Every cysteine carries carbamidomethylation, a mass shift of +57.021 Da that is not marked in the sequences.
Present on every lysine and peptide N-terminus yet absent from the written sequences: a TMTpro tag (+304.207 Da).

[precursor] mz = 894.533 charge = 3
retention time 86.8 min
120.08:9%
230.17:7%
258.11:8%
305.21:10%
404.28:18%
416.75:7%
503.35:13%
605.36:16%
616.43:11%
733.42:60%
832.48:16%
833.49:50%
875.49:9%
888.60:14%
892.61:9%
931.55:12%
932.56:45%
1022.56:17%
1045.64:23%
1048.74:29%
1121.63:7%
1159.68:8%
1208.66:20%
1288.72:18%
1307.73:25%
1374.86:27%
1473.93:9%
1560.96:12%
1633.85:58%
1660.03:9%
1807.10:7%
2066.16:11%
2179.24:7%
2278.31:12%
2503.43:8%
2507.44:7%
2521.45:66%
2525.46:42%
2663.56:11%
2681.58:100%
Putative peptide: VVLKPNDVSVFTTLTINGR (confidence 0.99)
Monoisotopic mass: 2680.5773 Da
Matched intensity: 50%
Cleavages seen: 9 of 18
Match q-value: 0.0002
Source protein: Rap guanine nucleotide exchange factor 4 (Rapgef4, Q9Z1C7)
Protein positions: 146-164
Taxon: Rattus norvegicus
Neutral mass: 2680.577 Da
Labelled peaks:
| m/z | ion |
|---|---|
| 875.49 | y8 |
| 1022.56 | y9 |
| 1121.63 | y10 |
| 1208.66 | y11 |
| 1307.73 | y12 |
| 1633.85 | y15 |
| 2066.16 | y16 |
| 2179.24 | y17 |
| 2278.31 | y18 |
| 404.28 | b1 |
| 503.35 | b2 |
| 616.43 | b3 |
| 1048.74 | b4 |
| 1374.86 | b7 |
| 1473.93 | b8 |
| 1560.96 | b9 |
| 1660.03 | b10 |
| 1807.10 | b11 |
| 2681.58 | parent |
| 120.08 | Imm-F |
| 305.21 | tag ion |

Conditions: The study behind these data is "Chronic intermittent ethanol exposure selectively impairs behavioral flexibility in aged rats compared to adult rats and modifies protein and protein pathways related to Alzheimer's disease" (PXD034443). Sample origin: Rattus norvegicus. Recorded for this sample: material: hippocampus; time: aged (70 weeks old at start); tmt mix: ethanol gavage and water gavage rats; fraction: 23. Enzyme used for proteolysis: trypsin. Data acquired on Q Exactive HF.